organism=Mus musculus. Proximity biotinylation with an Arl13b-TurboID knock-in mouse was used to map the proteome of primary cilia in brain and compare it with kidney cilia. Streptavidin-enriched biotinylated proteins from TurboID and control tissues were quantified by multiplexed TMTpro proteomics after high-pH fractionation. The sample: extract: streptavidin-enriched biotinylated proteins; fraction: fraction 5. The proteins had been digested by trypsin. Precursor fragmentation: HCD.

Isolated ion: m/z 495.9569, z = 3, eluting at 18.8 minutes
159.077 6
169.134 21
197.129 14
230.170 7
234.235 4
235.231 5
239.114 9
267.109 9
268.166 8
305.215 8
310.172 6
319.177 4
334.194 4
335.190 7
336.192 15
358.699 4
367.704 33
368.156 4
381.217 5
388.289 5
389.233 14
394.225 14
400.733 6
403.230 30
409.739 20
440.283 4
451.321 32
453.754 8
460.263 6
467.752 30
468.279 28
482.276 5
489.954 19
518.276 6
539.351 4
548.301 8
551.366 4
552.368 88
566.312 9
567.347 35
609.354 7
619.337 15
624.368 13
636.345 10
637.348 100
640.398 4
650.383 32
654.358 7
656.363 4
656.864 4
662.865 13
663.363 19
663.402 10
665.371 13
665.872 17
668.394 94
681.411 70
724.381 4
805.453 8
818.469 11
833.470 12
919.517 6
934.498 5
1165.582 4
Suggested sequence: [TMTpro]-YVTHETK[TMTpro] (high, 99%)
Calculated monoisotopic mass: 1484.8484 Da
Precursor mass error: +0.3 ppm
Explained intensity: 58%
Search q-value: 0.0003
Annotated peaks:
159.077 6 ?
169.134 21 ?
197.129 14 ?
230.170 7 ?
234.235 4 ?
235.231 5 ?
239.114 9 internal TH
267.109 9 internal HE
268.166 8 ?
305.215 8 tag ion
310.172 6 ?
319.177 4 ?
334.194 4 ?
335.190 7 ?
336.192 15 ?
358.699 4 ?
367.704 33 ?
368.156 4 internal THE
381.217 5 ?
388.289 5 ?
389.233 14 ?
394.225 14 b4-H2O 2+
400.733 6 y4-H2O 2+
403.230 30 b4 2+
409.739 20 y4 2+
440.283 4 a1
451.321 32 y1
453.754 8 ?
460.263 6 y5 2+
467.752 30 b5 2+
468.279 28 b1
482.276 5 ?
489.954 19 precursor-H2O 3+
518.276 6 b6 2+
539.351 4 a2
548.301 8 ?
551.366 4 ?
552.368 88 y2
566.312 9 ?
567.347 35 b2
609.354 7 ?
619.337 15 ?
624.368 13 ?
636.345 10 ?
637.348 100 ?
640.398 4 a3
650.383 32 b3-H2O
654.358 7 ?
656.363 4 ?
656.864 4 ?
662.865 13 ?
663.363 19 ?
663.402 10 y3-H2O
665.371 13 ?
665.872 17 ?
668.394 94 b3
681.411 70 y3
724.381 4 ?
805.453 8 b4
818.469 11 y4
833.470 12 ?
919.517 6 y5
934.498 5 b5
1165.582 4 ?